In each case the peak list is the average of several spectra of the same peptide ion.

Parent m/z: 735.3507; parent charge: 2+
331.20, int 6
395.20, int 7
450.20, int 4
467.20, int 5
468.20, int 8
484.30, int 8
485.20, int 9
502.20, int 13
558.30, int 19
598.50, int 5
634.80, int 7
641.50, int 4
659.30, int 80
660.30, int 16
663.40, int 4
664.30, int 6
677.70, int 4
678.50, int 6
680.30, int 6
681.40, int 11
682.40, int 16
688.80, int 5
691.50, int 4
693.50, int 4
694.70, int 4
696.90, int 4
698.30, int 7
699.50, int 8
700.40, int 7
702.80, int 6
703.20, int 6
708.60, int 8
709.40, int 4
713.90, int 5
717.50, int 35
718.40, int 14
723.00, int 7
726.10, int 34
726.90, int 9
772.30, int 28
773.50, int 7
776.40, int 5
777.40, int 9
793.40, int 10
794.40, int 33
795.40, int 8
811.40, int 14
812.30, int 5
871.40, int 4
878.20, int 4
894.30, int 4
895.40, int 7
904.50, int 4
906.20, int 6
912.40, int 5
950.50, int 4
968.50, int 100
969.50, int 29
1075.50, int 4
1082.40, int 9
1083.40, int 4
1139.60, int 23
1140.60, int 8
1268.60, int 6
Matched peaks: y3 = 395.20, y4 = 558.30, y5 = 659.30, y6 = 772.30, y7 = 871.40, y8 = 968.50, y10 = 1139.60, y11 = 1268.60, y11^2 = 634.80, y12^2 = 678.50, b3 = 331.20, b5 = 502.20, b7 = 698.30, b8 = 811.40, b9 = 912.40, b10 = 1075.50, y8-H2O = 950.50, b5-H2O = 484.30, b5-NH3 = 485.20, b7-H2O = 680.30, b8-H2O = 793.40, b8-NH3 = 794.40, b9-NH3 = 895.40, precursor-H2O^2 = 726.10, y5+i = 660.30, b8-NH3+i = 795.40, b8+i = 812.30, y8+i = 969.50, y10+i = 1140.60
Match: NSEGNPVITYM(ox)TK, firm, 99%
Mods: oxidation on M11
Monoisotopic mass: 1468.6868 Da
Intensity explained: 67%
Cleavages seen: 9 of 12
Protein match: Eukaryotic peptide chain release factor subunit 1 (sup45, P79063)
Position in protein: 332-344
Species: Schizosaccharomyces pombe

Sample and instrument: The sample was taken from Schizosaccharomyces pombe. Fragmentation by CID. MS2 resolution: low (0.5 m/z tolerance).